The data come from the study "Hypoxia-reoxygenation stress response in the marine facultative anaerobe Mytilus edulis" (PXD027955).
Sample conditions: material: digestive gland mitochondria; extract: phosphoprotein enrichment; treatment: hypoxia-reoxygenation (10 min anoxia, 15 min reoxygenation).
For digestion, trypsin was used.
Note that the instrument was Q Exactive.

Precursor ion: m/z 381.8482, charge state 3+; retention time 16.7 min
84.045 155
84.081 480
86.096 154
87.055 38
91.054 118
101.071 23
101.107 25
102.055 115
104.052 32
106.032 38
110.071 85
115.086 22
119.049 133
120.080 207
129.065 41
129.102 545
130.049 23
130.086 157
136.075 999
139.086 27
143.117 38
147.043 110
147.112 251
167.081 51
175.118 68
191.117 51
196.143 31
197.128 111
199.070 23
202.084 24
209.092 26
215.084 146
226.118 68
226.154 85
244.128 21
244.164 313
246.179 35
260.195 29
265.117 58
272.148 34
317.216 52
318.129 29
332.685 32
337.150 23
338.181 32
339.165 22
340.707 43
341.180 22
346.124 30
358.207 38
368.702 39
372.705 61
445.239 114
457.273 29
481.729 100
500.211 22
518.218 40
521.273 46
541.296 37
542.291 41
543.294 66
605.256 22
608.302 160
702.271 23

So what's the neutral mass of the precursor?
From (m/z − 1.00728) × 3 we get 1142.523 Da.

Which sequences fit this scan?
1) YEDKYSNPK | 99%

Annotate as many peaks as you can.
84.045 (E-H2O immonium) | 84.081 (K-NH3 immonium) | 87.055 (N immonium) | 101.107 (K immonium) | 102.055 (E immonium) | 129.102 (y1-H2O) | 130.086 (y1-NH3) | 136.075 (Y immonium) | 147.112 (y1) | 226.154 (y2-H2O) | 244.164 (y2) | 265.117 (a2) | 341.180 (y3-NH3) | 358.207 (y3) | 368.702 (y6²⁺) | 445.239 (y4) | 481.729 (y8-H2O²⁺) | 518.218 (b4-H2O) | 608.302 (y5)